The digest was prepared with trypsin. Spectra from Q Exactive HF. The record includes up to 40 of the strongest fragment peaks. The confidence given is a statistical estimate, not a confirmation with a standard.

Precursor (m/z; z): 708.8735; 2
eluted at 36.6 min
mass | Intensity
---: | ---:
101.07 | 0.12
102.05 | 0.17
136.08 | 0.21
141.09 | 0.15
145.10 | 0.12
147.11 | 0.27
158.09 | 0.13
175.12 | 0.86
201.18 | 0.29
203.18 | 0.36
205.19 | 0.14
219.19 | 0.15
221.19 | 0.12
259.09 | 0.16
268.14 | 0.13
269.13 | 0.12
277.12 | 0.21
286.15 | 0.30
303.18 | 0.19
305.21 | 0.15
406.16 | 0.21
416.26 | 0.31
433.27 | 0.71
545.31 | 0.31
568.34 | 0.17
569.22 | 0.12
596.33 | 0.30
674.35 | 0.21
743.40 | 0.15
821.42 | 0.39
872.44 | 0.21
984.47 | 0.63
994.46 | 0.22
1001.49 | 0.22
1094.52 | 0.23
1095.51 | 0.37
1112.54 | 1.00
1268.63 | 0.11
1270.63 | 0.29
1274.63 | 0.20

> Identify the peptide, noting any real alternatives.
- (+304.21)-QYFEEIQR: 0.99

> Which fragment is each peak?
imm. Q: 101.07
imm. E: 102.05
imm. Y: 136.08
y(1)-NH3: 158.09
y(1): 175.12
EE internal: 259.09
FE internal: 277.12
y(2)-NH3: 286.15
y(2): 303.18
FEE internal: 406.16
y(3): 416.26
b(1): 433.27
y(4): 545.31
a(2): 568.34
YFEE internal: 569.22
b(2): 596.33
y(5): 674.35
b(3): 743.40
y(6): 821.42
b(4): 872.44
y(7): 984.47
b(5): 1001.49

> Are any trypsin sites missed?
No missed cleavages.

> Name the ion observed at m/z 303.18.
At m/z 303.18: y(2), corresponding to the last 2 residues (QR), charge 1+.

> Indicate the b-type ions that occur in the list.
b1, b2, b3, b4 and b5.

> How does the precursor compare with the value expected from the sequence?
Since the calculated m/z is 708.8749, the error works out to -1.9 ppm.